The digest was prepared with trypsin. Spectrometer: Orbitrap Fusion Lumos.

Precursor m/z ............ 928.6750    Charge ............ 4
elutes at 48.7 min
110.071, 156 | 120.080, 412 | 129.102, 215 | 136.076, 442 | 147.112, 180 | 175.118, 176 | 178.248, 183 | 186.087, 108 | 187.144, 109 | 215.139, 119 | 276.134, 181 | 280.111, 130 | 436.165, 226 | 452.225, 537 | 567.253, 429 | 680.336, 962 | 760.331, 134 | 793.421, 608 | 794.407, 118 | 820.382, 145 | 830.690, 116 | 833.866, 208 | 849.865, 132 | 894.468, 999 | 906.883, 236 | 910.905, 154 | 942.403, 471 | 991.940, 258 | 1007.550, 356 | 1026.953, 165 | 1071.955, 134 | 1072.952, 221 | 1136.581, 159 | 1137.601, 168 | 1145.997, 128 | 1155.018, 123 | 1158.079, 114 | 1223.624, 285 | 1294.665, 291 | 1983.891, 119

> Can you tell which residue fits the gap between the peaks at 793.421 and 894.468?
The gap is 101.047, which matches threonine (T), residue mass 101.048.

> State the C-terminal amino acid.
Residue: arginine (R).

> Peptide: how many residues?
Residues: 31.

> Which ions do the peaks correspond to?
y7 894.468
y5 680.336
y6 793.421
y3 452.225
b16++ 942.403
immonium Y 136.076
y4 567.253
immonium F 120.080
y8 1007.550
y11 1294.665
y10 1223.624
b17++ 991.940
b15++ 906.883
C[+57.0215]FQ internal 436.165
FQ internal 276.134
y1 175.118
immonium H 110.071
b18++ 1071.955
LT internal 215.139
LT-CO internal 187.144
b2 186.087

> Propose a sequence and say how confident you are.
ANPNHTGKEEYNYFM[+15.9949]AVC[+57.0215]FQASELTILDYNR (near certain)